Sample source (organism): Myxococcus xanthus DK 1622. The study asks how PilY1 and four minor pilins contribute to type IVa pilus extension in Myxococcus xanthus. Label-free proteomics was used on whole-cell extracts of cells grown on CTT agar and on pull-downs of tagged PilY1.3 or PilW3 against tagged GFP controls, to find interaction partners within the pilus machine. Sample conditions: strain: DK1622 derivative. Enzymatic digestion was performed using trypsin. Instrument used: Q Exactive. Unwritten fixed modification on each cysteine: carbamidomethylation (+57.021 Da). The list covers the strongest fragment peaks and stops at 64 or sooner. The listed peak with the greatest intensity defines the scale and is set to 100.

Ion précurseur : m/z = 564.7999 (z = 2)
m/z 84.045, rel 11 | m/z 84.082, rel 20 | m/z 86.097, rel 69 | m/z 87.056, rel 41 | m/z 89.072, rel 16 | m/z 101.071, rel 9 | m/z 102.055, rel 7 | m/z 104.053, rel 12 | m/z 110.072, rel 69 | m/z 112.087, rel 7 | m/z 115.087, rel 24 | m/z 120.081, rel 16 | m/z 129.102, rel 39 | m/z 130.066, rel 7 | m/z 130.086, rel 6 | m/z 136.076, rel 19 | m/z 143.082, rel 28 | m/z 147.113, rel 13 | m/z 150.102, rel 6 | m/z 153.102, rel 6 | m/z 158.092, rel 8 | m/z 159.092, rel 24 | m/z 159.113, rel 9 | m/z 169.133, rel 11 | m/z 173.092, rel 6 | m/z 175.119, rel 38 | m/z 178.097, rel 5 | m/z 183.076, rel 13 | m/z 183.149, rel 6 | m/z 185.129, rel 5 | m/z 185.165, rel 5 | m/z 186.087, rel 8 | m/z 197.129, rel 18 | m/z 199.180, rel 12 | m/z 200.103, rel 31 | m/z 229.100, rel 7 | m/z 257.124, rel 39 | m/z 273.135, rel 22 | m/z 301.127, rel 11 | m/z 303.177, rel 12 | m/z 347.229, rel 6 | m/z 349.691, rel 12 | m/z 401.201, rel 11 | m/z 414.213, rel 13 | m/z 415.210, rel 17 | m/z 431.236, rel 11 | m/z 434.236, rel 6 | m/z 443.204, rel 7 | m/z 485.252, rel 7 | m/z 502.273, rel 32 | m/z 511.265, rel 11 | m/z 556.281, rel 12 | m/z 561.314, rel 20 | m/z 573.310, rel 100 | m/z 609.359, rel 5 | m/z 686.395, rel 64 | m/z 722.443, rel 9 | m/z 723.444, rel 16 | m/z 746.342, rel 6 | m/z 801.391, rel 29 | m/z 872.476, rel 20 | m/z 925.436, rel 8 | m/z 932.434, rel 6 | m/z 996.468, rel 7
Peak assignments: y1 (175.12), y3 (303.18), y4 (431.24), y5 (502.27), y6 (573.31), y7 (686.40), y8 (872.48), b2 (143.08), b3 (257.12), b4 (443.20), y1-NH3 (158.09), y4-NH3 (414.21), a2 (115.09), a4 (415.21), int. LA (185.13), int. AN (186.09), int. AQ (200.10), int. NW-CO (273.14), int. NW (301.13), int. ANWL (485.25), immonium Q-NH3 (84.05), immonium L/I (86.10), immonium N (87.06), immonium Q (101.07), immonium R-NH3 (112.09), immonium W (159.09)
Candidate sequences:
* AANWLAAQGAR (99%)
Molecular formula: C49H77N17O14 | Calculated monoisotopic mass: 1127.5836 Da | Precursor mass error: +1.5 ppm | Protein: Polyketide synthase type I (MXAN_4298, Q1D4F0) | Protein positions: 1474-1484 | Taxon: Myxococcus xanthus | Precursor neutral mass: 1127.585 Da